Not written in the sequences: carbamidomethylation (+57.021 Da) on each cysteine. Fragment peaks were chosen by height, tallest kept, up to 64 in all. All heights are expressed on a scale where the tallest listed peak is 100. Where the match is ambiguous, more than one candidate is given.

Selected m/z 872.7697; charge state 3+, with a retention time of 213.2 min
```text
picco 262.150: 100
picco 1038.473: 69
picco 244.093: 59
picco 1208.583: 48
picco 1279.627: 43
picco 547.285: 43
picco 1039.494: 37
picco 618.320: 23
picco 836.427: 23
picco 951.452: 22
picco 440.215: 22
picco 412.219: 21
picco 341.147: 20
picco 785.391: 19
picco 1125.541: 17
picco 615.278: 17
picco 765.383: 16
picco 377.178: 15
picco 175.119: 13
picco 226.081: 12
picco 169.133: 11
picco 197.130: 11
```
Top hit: ENPVPGMTLDAVLAGLSDAFAGIDSR (0.50); ENPVPGMTLDAVLAGLSDAFAGLDSR (0.50)
Precursor neutral mass: 2615.287 Da
Matched peaks, assuming the first: 169.133: internal-PV-CO, 175.119: y1, 197.130: internal-PV, 226.081: b2-H2O, 244.093: b2, 262.150: y2, 341.147: b3, 377.178: y3, 412.219: a4, 440.215: b4, 547.285: y5, 615.278: internal-PGMTLD, 618.320: y6, 765.383: y7, 836.427: y8, 951.452: y9, 1038.473: y10, 1208.583: y12, 1279.627: y13

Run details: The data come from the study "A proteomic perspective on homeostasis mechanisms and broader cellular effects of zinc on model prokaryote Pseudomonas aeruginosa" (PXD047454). The sample was taken from Pseudomonas aeruginosa PAO1. Recorded for this sample: material: cells; medium: M9 minimal medium; time: 16 h (mid-log phase). Protease used: trypsin. The spectra were recorded on Q Exactive.